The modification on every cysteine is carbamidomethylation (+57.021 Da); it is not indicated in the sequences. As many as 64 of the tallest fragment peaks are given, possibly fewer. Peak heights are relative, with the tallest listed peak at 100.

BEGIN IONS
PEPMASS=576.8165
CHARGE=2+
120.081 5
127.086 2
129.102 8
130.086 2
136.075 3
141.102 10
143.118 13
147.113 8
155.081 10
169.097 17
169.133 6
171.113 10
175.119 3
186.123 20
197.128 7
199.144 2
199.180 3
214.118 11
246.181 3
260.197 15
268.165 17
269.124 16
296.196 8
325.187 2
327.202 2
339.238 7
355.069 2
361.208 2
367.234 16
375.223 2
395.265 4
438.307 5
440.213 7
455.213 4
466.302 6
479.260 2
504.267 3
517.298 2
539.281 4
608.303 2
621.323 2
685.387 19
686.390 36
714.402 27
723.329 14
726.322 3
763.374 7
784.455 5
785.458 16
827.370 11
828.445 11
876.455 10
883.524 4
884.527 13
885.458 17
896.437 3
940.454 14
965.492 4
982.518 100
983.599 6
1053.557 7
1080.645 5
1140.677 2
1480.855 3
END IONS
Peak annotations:
- y1-H2O, 129.102
- y1-NH3, 130.086
- a2, 143.118
- y1, 147.113
- b2, 171.113
- y2, 260.197
- b3, 268.165
- internal PGN, 269.124
- b4, 325.187
- y3, 375.223
- internal PIED, 455.213
- internal PGNPI, 479.260
- y4, 504.267
- internal PGNPIE, 608.303
- y6, 714.402
- y7, 828.445
- y9-NH3, 965.492
- y9, 982.518
- y10, 1053.557
Rank 1: VAPGNPIEDLK, confident, 99%
Modified residues: none
Formula: C51H85N13O17
Theoretical neutral mass: 1151.6186 Da
Precursor error: -0.2 ppm
Share of listed intensity explained: 41%
Bonds covered: 9 of 10
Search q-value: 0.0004
Residues the ladder does not order: P6-I7

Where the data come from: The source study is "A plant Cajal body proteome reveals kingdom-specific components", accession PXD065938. The sample comes from Nicotiana benthamiana. Recorded for this sample: material: leaf nuclear fractions and isolated Cajal bodies; extract: fluorescence-activated sorted nuclei and particles, crosslink reversed; method: label-free, Orbitrap Exploris 480, top20 HCD; pooled peak list. The proteins were cleaved with trypsin. Where isotope peaks gave a fragment's charge, it was converted to its singly charged m/z.